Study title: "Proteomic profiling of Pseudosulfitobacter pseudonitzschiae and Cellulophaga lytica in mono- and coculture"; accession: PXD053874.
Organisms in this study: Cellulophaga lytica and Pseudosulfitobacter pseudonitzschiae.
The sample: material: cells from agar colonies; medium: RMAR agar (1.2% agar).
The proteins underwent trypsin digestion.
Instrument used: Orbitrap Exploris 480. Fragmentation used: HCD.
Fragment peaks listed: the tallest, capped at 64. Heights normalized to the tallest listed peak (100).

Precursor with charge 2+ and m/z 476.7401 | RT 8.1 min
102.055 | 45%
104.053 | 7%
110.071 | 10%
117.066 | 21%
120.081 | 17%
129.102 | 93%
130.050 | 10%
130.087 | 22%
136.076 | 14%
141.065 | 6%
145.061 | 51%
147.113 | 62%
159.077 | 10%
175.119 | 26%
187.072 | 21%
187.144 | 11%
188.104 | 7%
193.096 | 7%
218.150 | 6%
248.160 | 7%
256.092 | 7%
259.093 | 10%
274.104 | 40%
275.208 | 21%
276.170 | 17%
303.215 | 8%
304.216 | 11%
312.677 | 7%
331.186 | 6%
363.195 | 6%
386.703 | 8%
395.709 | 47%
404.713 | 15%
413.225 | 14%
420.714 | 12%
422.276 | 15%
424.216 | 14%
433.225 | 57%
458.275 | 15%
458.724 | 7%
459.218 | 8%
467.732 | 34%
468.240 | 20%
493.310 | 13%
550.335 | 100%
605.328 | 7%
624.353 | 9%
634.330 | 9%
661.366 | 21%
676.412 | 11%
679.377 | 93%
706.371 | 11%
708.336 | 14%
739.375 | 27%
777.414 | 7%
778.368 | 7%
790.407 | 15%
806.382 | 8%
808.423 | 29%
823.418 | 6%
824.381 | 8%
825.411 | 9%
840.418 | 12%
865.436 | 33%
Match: SGEEGAFKK - 0.99
Modifications: none | Share of listed intensity explained: 71% | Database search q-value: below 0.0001 | Protein: Tetratricopeptide TPR_1 repeat-containing protein (Celly_2415, F0RHG6) | Taxon: Cellulophaga lytica | Order taken from the database: none
Ions assigned:
102.055 imm. E
117.066 a2
120.081 imm. F
129.102 y1-H2O
130.087 y1-NH3
145.061 b2
147.113 y1
159.077 int GE-CO
187.072 int GE
256.092 b3-H2O
259.093 int EE
274.104 b3
275.208 y2
276.170 int FK
331.186 y6-H2O++
395.709 y7-H2O++
404.713 y7++
422.276 y3
424.216 y8-H2O++
433.225 y8++
467.732 prec-H2O++
493.310 y4
550.335 y5
661.366 y6-H2O
679.377 y6
790.407 y7-H2O
808.423 y7
865.436 y8